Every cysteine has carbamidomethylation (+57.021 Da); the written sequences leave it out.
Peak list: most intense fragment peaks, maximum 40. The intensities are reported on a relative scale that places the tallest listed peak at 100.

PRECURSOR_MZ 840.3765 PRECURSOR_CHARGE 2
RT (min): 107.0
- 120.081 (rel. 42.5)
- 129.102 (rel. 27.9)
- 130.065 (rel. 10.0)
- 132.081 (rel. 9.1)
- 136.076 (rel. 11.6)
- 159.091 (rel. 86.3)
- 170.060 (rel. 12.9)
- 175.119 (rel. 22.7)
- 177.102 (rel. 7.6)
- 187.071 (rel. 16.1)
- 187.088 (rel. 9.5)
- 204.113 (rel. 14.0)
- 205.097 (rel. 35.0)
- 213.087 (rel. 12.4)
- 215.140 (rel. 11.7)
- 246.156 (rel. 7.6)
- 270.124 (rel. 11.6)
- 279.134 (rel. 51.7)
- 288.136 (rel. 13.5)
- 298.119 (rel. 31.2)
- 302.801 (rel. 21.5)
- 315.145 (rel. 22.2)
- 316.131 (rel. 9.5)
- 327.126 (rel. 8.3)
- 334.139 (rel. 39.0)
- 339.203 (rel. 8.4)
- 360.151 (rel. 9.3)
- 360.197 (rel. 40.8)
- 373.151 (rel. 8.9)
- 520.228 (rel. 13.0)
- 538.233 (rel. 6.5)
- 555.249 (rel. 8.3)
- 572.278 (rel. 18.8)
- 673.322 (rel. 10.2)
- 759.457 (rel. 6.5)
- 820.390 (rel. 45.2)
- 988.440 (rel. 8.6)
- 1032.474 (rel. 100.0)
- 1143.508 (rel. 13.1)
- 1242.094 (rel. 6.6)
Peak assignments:
y_1	175.119
y_2	246.156
y_3	360.197
y_5	572.278
y_6	673.322
y_7	820.390
y_9	1032.474
b_2	205.097
b_3	334.139
y_5-NH3	555.249
y_10-NH3	1143.508
b_2-H2O	187.088
b_3-H2O	316.131
a_2	177.102
int GE	187.071
int PD	213.087
int WQ	315.145
int GEW	373.151
immonium F	120.081
immonium W	159.091
Shortlist:
1. FGEWQPDFTPDNAR [confident]
Modifications: none
Elemental formula: C76H102N20O24
Monoisotopic mass: 1678.7376 Da
Share of listed intensity explained: 65%
Cleavages seen: 9 of 13
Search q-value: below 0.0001
Organism: Proteus mirabilis
Neutral mass: 1678.738 Da

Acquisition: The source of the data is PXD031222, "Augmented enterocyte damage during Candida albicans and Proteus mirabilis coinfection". Species in the dataset: Candida albicans and Proteus mirabilis HI4320. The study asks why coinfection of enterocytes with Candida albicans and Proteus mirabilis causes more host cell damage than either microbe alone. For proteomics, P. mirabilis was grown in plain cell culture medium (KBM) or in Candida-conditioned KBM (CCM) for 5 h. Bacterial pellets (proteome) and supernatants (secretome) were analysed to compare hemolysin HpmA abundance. Conditions of this sample: strain: HI4320; medium: KBM cell culture medium; treatment: none (unconditioned medium); time: 5 h. The proteins were cleaved with trypsin. Instrument: Q Exactive HF.